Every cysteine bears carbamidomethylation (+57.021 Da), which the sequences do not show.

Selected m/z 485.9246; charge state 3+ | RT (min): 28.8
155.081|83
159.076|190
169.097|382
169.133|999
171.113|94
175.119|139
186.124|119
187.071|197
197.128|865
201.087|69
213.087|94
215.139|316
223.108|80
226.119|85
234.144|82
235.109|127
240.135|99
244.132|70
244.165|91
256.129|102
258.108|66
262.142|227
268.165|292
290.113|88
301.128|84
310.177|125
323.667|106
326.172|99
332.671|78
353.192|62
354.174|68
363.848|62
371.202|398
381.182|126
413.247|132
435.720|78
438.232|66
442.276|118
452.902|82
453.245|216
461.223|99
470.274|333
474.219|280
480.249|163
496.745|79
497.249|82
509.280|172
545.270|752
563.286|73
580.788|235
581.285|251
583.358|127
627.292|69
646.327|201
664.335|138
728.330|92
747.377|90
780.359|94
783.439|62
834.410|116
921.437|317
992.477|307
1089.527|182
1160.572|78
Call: VPVAPASSTHAQYK
Certainty: 0.99
PTMs: none | Formula: C65H102N18O20 | Calculated monoisotopic mass: 1454.7518 Da | Intensity explained: 58% | Bond coverage: 12 of 13 | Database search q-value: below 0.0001 | From protein: Aminotransferase (DegT/DnrJ/EryC1/StrS-family) (Rmet_2724, Q1LJS9) | Measured neutral mass: 1454.752 Da
Annotation: a2 at 169.133, b2 at 197.128, y10^2 at 545.270, int(AP) at 169.097, y8 at 921.437, y9 at 992.477, int(PVA) at 268.165, y11^2+i at 581.285, y11^2 at 580.788, y5 at 646.327, int(AS) at 159.076, y10 at 1089.527, y4 at 509.280, precursor-NH3^3 at 480.249, y2 at 310.177, y7 at 834.410, y5^2 at 323.667, int(PAS) at 256.129, y8^2 at 461.223, int(APA) at 240.135, int(VA) at 171.113, y6 at 747.377, y13^3 at 452.902, y9^2+i at 497.249, y9^2 at 496.745, y11 at 1160.572, y3 at 438.232

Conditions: Origin (species): Cupriavidus metallidurans CH34. Enzyme: trypsin. Spectra were recorded on Orbitrap Exploris 480 using HCD fragmentation.